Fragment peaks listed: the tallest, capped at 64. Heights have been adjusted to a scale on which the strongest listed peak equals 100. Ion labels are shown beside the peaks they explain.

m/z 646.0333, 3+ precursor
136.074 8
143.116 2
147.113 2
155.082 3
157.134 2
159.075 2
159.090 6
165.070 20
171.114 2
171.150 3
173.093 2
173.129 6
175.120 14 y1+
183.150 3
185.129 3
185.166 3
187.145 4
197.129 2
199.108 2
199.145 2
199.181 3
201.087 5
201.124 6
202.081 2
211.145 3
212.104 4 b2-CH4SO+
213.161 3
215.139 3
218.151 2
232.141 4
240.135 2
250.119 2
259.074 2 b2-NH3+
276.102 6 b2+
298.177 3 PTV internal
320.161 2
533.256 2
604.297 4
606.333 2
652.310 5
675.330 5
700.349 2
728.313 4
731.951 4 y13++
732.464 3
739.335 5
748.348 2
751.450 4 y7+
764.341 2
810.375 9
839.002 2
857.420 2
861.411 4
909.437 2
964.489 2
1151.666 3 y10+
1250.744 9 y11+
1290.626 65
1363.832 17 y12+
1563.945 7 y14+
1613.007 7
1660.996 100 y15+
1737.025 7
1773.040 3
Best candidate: M[Oxidation]QPTVIVMLRPTIAPPR
Confidence in the match: very strong, 99%
Other candidates: -
Modifications: oxidation on M1 | Elemental formula: C86H150N24O22S2 | Intensity explained: 40% | Bond coverage: 8 of 16 | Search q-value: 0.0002 | From protein: Esterase (SRIMR7_14750, A0ABY3Z4L6) | Precursor neutral mass: 1935.078 Da | Order taken from the database: M1-Q2, M8-R10, P11-P16

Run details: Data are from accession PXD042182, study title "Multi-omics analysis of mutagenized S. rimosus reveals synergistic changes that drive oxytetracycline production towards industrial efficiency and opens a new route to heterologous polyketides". Sample: Streptomyces rimosus subsp. rimosus. The sample: material: cells. Protease used: trypsin. Acquisition instrument: Q Exactive HF. The peak lists were processed by MaxQuant, which moves fragments of known charge to their 1+ m/z.